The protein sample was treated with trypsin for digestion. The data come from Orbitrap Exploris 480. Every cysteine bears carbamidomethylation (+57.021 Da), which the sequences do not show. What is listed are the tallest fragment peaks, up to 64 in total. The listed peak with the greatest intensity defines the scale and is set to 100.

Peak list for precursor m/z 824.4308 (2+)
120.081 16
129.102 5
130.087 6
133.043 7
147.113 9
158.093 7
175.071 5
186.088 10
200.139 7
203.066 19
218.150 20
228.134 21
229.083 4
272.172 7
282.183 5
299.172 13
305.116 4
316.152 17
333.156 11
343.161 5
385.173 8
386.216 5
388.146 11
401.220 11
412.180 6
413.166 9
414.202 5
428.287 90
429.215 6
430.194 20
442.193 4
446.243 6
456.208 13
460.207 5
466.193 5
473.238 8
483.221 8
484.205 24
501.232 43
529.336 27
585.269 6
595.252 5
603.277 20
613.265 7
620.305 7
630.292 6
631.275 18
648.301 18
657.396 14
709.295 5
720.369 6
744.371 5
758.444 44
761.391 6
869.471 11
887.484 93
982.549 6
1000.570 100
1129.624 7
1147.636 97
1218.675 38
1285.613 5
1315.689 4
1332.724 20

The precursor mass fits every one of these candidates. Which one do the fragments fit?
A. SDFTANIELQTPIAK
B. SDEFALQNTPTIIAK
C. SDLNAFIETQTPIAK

Answer: C
b and y ions matched: 6 for A, 3 for B and 17 for C.

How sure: near certain
Fragment annotation: 120.081 immonium F, 129.102 y1-H2O, 130.087 y1-NH3, 147.113 y1, 158.093 internal NA-CO, 175.071 a2, 186.088 internal NA, 200.139 y2-H2O, 203.066 b2, 218.150 y2, 228.134 internal LN, 282.183 internal PIA, 299.172 internal LNA, 316.152 b3, 333.156 internal NAF, 343.161 internal DLN, 412.180 b4-H2O, 413.166 b4-NH3, 414.202 internal DLNA, 428.287 y4, 430.194 b4, 446.243 internal LNAF, 460.207 internal ETQT, 473.238 a5, 483.221 b5-H2O, 484.205 b5-NH3, 501.232 b5, 529.336 y5, 620.305 a6, 630.292 b6-H2O, 631.275 b6-NH3, 648.301 b6, 657.396 y6, 758.444 y7, 761.391 b7, 869.471 y8-H2O, 887.484 y8, 982.549 y9-H2O, 1000.570 y9, 1129.624 y10-H2O, 1147.636 y10, 1218.675 y11, 1315.689 y12-NH3, 1332.724 y12